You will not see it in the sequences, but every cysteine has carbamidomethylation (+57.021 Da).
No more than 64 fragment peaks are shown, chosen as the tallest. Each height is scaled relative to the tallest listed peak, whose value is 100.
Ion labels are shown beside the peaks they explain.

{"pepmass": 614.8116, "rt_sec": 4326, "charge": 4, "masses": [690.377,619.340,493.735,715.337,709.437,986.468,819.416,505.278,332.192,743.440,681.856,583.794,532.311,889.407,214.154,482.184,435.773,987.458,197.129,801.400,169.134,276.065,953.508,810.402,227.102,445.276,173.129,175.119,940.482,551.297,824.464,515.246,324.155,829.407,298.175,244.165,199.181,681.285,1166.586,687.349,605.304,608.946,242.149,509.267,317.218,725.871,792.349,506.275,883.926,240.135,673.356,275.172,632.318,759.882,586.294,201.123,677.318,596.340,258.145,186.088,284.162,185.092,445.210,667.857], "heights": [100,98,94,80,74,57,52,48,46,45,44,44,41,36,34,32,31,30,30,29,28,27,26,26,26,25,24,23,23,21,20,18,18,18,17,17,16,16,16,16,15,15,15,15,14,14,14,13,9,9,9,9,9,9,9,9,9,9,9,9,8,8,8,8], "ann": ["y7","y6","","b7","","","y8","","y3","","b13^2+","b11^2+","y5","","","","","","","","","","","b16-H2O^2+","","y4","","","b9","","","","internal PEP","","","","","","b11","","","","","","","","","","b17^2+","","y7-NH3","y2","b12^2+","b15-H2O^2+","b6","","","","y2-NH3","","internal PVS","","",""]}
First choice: GSEGRVEPKPEPVSSTEASSLGQK
Match probability: 0.99
Modified residues: none | Molecular formula: C102H170N30O40 | Calculated mass: 2455.2191 Da | Precursor mass error: -0.7 ppm | Matched intensity: 40% | Cleavages seen: 13 of 23 | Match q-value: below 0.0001 | Taxon: Macaca mulatta | Observed mass: 2455.217 Da | Residues whose order the peaks leave open: G1-V6, P8-K9, P10-E11, S14-T16, Q23-K24

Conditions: Species in the dataset: Macaca mulatta and Rattus norvegicus. Sample conditions: material: dorsolateral prefrontal cortex; time: 19.5 years of age; age group: aged, low tau phosphorylation; extract: heat-stable fraction, total lysate (unenriched). Digestion was done with trypsin. Source instrument: Q Exactive.